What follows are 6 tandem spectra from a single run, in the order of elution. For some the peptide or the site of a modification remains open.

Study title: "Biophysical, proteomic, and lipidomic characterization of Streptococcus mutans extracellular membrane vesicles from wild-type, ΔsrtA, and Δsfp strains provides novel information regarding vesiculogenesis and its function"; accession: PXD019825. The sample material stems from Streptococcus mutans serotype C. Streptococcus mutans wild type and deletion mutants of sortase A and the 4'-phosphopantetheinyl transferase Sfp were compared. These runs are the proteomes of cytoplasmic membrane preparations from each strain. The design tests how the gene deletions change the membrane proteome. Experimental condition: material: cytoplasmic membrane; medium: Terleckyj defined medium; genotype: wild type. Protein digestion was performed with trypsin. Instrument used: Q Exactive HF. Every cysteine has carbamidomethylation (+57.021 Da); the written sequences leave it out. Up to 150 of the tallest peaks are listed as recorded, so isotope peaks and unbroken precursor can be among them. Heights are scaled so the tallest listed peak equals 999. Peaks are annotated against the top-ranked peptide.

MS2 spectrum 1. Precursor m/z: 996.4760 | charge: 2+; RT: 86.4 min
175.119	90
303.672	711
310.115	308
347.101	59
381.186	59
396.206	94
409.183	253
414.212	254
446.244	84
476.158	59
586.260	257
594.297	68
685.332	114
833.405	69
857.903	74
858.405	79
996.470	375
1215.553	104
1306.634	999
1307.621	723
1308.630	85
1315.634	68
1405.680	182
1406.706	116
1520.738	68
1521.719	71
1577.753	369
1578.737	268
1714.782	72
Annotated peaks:
m/z 175.119: y_1
m/z 833.405: y_6
m/z 1306.634: y_10
m/z 1405.680: y_11
m/z 1520.738: y_12
m/z 1577.753: y_13
m/z 1714.782: y_14
m/z 857.903: y_14²⁺
m/z 414.212: b_3
m/z 586.260: b_5
m/z 685.332: b_6
m/z 396.206: b_3-H2O
m/z 310.115: internal HGD
m/z 409.183: internal HGDV
m/z 858.405: y_14²⁺ M+1
Peptide candidates:
1) YIHGDVPNVYSWWAQR via the M+1 peak (0.45)
2) YIHGDVPN(+0.98)VYSWWAQR (0.40)

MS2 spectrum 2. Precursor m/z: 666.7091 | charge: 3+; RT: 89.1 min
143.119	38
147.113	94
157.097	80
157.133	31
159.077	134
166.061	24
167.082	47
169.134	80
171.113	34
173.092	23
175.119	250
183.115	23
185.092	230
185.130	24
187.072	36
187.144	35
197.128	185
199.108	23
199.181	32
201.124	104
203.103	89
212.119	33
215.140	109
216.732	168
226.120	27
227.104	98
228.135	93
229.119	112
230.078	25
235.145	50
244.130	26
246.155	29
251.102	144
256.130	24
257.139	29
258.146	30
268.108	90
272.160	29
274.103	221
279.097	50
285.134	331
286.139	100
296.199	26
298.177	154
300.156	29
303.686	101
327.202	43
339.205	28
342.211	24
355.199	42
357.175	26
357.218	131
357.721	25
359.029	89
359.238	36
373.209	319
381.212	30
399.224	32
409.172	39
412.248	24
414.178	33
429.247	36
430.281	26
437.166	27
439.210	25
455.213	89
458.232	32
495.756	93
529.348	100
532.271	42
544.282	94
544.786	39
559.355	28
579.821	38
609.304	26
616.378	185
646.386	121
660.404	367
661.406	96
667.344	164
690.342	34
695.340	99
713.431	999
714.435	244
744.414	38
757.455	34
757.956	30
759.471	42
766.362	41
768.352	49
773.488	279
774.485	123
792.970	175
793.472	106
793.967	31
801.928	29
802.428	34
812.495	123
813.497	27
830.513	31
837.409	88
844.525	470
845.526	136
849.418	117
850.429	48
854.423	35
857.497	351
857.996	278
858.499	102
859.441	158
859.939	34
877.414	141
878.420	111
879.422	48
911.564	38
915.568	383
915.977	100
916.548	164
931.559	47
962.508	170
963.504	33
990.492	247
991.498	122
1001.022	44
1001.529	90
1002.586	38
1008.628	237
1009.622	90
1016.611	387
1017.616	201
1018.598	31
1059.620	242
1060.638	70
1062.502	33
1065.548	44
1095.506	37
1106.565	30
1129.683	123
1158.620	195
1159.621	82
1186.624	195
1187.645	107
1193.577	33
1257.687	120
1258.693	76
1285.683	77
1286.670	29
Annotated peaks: no ion series assigned
Peptide candidates: unknown

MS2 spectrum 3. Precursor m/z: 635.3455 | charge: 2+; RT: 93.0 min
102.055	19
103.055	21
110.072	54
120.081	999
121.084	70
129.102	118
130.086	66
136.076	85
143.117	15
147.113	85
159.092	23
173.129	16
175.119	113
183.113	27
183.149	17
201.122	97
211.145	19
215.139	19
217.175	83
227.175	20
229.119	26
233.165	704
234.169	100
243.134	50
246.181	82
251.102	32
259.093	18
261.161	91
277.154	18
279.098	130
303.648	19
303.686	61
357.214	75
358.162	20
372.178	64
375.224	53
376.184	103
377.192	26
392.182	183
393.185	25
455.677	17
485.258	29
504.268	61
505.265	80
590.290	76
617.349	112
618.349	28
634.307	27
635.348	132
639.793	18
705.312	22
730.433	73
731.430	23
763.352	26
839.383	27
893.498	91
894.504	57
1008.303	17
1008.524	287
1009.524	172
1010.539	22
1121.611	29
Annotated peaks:
m/z 147.113: y_1
m/z 246.181: y_2
m/z 375.224: y_3
m/z 504.268: y_4
m/z 617.349: y_5
m/z 730.433: y_6
m/z 893.498: y_7
m/z 1008.524: y_8
m/z 1121.611: y_9
m/z 261.161: b_2
m/z 376.184: b_3
m/z 129.102: y_1-H2O
m/z 130.086: y_1-NH3
m/z 357.214: y_3-H2O
m/z 233.165: a_2
m/z 201.122: internal ID-CO
m/z 215.139: internal LE-CO
m/z 227.175: internal LL
m/z 229.119: internal ID
m/z 243.134: internal LE
m/z 251.102: internal DY-CO
m/z 259.093: internal EE
m/z 277.154: internal YL
m/z 279.098: internal DY
m/z 358.162: internal EEV
m/z 372.178: internal LEE
m/z 392.182: internal IDY
m/z 485.258: internal LLEE
m/z 505.265: internal IDYL
m/z 102.055: imm. E
m/z 120.081: imm. F
m/z 136.076: imm. Y
m/z 121.084: imm. F M+1
m/z 234.169: a_2 M+1
m/z 393.185: internal IDY M+1
m/z 618.349: y_5 M+1
m/z 731.430: y_6 M+1
m/z 894.504: y_7 M+1
m/z 1009.524: y_8 M+1
Peptide candidates:
1) FIDYLLEEVK via the M+1 peak (0.99)
Modified residues: none
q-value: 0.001

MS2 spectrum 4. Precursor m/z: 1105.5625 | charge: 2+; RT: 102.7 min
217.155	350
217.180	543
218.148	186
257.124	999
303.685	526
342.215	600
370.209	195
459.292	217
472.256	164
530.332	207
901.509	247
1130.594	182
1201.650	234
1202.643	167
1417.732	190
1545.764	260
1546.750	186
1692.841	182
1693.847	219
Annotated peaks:
m/z 218.148: y_2
m/z 459.292: y_4
m/z 530.332: y_5
m/z 901.509: y_8
m/z 1130.594: y_10
m/z 1201.650: y_11
m/z 1545.764: y_14
m/z 1692.841: y_15
m/z 257.124: b_3
m/z 370.209: b_4
m/z 342.215: a_4
m/z 1202.643: y_11 M+1
m/z 1693.847: y_15 M+1
Peptide candidates:
1) AANIFFETNATQEELAQIAK via the M+1 peak (0.99)
Modified residues: none
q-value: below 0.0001

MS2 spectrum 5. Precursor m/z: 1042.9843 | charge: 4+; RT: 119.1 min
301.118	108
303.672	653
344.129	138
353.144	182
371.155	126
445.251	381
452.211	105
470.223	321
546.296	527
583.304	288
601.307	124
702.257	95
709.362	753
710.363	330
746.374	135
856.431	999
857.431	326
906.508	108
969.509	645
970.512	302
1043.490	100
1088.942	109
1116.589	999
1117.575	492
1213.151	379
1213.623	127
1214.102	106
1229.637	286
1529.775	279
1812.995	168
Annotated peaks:
m/z 445.251: y_4
m/z 546.296: y_5
m/z 709.362: y_6
m/z 856.431: y_7
m/z 969.509: y_8
m/z 1116.589: y_9
m/z 1529.775: y_13
m/z 601.307: b_6
m/z 371.155: b_4-H2O
m/z 470.223: b_5-H2O
m/z 583.304: b_6-H2O
m/z 746.374: b_7-H2O
m/z 710.363: y_6 M+1
m/z 857.431: y_7 M+1
m/z 970.512: y_8 M+1
Peptide candidates:
1) ETGTVLYPDTSHDSHGAYSGSAYEIGDQLFLFYTGNVR via the M+1 peak (0.60)

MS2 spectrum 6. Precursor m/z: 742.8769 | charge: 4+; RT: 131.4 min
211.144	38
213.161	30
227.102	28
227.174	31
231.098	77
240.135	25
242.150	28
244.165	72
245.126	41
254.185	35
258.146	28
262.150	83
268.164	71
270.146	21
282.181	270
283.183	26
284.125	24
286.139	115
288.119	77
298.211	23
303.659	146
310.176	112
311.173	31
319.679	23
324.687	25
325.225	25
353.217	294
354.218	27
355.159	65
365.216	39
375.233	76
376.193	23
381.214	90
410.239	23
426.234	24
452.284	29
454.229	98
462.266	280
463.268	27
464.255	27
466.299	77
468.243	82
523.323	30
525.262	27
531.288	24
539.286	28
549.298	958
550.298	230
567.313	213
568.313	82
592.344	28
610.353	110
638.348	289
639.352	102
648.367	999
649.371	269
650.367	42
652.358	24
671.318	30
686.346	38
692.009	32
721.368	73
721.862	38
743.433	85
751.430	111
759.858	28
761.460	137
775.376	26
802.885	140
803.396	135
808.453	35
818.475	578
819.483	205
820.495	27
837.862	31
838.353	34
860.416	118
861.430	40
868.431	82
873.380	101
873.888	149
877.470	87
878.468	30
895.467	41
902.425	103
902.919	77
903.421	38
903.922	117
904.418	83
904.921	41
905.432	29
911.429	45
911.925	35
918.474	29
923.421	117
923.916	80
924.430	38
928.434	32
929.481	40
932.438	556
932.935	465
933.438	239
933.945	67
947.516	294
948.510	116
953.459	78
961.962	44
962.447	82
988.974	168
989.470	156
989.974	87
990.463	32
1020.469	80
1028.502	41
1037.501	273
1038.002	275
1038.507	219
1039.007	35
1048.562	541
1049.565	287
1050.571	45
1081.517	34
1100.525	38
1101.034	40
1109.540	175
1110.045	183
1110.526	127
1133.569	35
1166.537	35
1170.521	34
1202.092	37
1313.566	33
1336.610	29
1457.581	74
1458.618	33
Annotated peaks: no ion series assigned
Peptide candidates: none found